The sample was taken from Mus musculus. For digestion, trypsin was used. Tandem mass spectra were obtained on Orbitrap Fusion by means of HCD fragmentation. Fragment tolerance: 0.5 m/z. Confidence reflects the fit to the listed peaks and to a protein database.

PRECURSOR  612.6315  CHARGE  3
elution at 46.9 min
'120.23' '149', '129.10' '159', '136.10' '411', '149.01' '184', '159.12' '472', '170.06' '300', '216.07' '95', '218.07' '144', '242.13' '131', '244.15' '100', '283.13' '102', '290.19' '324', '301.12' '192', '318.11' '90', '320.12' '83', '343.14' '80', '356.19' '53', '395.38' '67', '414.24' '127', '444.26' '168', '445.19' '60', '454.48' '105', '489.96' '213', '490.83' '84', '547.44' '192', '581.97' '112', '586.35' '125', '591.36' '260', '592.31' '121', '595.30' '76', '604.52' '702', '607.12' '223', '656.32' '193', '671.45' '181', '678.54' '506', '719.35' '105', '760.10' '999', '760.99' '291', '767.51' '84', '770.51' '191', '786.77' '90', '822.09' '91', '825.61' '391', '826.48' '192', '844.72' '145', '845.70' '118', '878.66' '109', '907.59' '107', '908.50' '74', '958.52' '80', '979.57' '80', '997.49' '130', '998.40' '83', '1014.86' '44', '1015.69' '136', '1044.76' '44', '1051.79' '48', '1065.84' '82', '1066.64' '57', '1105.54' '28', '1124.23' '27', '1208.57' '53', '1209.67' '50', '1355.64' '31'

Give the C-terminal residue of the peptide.
Lysine, K.

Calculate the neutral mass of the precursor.
From (m/z − 1.00728) × 3 we get 1834.873 Da.

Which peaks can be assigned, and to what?
120.23 → imm(F)
129.10 → y1-H2O
136.10 → imm(Y)
159.12 → imm(W)
244.15 → y2
283.13 → y3-H2O
290.19 → a2
301.12 → y3
318.11 → b2
414.24 → y4
454.48 → y8(2+)
489.96 → y9(2+)
547.44 → y10(2+)
604.52 → y11(2+)
671.45 → y6
678.54 → y12(2+)
760.10 → y13(2+)
770.51 → y7
825.61 → y14(2+)
907.59 → y8
908.50 → y8 iso1
1208.57 → y11
1209.67 → y11 iso1
1355.64 → y12

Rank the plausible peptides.
- WMYFDDAHVKEIGPK	0.99